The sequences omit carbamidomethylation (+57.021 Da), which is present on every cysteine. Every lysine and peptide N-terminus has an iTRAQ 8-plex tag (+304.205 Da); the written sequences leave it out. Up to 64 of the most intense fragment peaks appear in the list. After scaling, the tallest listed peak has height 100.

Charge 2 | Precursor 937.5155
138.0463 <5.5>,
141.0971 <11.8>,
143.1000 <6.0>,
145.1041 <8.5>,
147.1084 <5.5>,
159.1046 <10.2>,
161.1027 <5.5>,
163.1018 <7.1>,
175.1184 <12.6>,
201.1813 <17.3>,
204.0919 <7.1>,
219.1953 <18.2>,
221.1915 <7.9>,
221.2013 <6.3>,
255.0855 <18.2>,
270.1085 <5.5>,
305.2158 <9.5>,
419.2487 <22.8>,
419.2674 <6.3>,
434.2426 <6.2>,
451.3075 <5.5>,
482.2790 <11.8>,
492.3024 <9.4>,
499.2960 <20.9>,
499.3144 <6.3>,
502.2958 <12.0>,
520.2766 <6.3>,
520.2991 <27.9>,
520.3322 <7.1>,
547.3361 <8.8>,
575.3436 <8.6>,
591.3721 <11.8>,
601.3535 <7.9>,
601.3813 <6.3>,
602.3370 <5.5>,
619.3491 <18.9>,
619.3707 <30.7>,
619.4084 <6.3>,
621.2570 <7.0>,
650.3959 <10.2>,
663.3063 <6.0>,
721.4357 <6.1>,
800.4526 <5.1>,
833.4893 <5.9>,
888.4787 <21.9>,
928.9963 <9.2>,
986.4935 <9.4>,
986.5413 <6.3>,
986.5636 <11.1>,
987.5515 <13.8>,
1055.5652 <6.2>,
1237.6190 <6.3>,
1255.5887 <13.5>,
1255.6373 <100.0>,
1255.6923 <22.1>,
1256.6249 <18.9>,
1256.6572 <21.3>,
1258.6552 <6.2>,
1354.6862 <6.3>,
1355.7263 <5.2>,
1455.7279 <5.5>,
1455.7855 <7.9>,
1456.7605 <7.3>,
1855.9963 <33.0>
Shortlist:
  NTVPGDVSAMVPGGIR [almost certain]
Modifications: only the fixed ones
Chemical formula: C73[13C]7H136N23[15N]O25S
Precursor mass error: +6.9 ppm
Backbone bonds with an ion: 8 of 15
Annotation: 175.1184: y1, 499.2960: y5, 800.4526: y8, 986.5413: y10, 1255.6373: y13, 1455.7855: y15, 419.2487: b1, 520.2991: b2, 619.3707: b3, 888.4787: b6, 987.5515: b7, 482.2790: y5-NH3, 1237.6190: y13-H2O, 502.2958: b2-H2O, 601.3535: b3-H2O, 602.3370: b3-NH3, 1258.6552: b10-H2O, 1455.7279: b12-NH3, 492.3024: a2, 591.3721: a3, 928.9963: parent-NH3++, 270.1085: internal-PGD

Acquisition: The sample under study is from Arachis hypogaea. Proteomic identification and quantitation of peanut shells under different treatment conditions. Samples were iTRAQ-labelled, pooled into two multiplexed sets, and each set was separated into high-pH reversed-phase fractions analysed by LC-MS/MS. Digestion was done with trypsin. These spectra were measured on TripleTOF 5600.